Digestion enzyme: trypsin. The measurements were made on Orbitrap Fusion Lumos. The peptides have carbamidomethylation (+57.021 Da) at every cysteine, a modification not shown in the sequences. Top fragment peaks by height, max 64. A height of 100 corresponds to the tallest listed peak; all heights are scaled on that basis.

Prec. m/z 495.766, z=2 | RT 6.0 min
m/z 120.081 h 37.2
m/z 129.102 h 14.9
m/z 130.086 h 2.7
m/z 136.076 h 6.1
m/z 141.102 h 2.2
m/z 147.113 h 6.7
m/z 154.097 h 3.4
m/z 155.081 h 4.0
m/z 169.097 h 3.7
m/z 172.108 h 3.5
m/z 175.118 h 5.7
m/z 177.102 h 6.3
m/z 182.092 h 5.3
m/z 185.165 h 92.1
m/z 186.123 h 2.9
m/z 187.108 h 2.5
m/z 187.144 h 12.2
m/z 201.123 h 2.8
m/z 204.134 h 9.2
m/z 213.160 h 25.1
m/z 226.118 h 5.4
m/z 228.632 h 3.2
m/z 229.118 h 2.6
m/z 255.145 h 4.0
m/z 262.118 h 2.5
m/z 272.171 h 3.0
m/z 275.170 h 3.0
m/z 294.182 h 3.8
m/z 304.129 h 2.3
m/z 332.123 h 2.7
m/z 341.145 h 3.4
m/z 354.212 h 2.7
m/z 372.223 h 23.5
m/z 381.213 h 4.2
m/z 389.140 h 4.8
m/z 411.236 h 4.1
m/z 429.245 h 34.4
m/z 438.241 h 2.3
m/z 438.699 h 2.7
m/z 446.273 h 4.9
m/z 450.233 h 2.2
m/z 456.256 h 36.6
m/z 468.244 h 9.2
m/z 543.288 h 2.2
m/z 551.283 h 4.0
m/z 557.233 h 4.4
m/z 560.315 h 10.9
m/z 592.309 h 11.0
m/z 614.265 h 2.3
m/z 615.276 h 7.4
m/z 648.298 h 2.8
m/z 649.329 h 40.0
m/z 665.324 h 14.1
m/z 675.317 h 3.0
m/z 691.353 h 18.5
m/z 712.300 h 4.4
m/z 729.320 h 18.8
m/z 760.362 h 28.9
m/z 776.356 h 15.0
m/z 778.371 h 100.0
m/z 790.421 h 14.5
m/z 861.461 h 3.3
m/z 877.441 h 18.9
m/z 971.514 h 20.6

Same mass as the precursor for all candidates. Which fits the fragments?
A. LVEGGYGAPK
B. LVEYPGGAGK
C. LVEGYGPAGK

LVEGYGPAGK, labeled C. The b and y ion matches total 7 for A, 7 for B and 10 for C.

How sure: very strong, 99%
Labelled peaks:
129.102 y1-18
130.086 y1-17
136.076 immonium Y
141.102 internal PA-28
147.113 y1
155.081 internal GP
169.097 internal PA
185.165 a2
186.123 y2-18
187.108 y2-17
201.123 internal VE-28
204.134 y2
213.160 b2
226.118 internal GPA
229.118 internal VE
275.170 y3
354.212 y4-18
372.223 y4
381.213 b4-18
429.245 y5
592.309 y6
649.329 y7
760.362 y8-18
778.371 y8
877.441 y9
Apparently also in the isolation window: GGFNM(+15.99)SSFK, 2+, precursor 495.72. Ions: b3 262.118, y2 294.182, y4 468.244, y5 615.276, y6 729.320